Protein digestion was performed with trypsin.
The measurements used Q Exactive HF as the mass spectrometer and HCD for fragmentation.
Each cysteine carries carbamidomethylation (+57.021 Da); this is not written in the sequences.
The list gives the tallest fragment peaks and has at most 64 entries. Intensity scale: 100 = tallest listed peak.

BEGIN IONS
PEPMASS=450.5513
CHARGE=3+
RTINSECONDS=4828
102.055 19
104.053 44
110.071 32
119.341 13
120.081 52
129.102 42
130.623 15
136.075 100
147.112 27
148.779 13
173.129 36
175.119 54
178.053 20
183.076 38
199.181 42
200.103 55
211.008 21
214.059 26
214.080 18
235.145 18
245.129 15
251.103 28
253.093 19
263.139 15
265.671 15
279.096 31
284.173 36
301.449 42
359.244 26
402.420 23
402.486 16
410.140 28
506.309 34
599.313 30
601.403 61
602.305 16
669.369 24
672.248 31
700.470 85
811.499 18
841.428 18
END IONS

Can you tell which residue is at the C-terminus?
The residue is lysine (K).

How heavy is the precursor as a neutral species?
Using (m/z − 1.00728) × 3, the mass is 1348.632 Da.

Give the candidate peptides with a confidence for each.
1. MDYVEISIDHK | 0.99

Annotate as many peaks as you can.
147.112 → y1
284.173 → y2
200.103 → y3(2+)
599.313 → y5
841.428 → y7
410.140 → b3
129.102 → y1-H2O
102.055 → immonium E
104.053 → immonium M
110.071 → immonium H
136.075 → immonium Y

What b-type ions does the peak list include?
b3.

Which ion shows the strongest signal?
m/z 136.075 is labelled immonium Y, which refers to the immonium ion of tyrosine.

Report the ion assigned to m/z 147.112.
m/z 147.112 is due to y1, that is, the last residue (K), charge 1+.

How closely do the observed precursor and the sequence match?
The theoretical value, m/z 450.5517, yields a relative error of -0.9 ppm.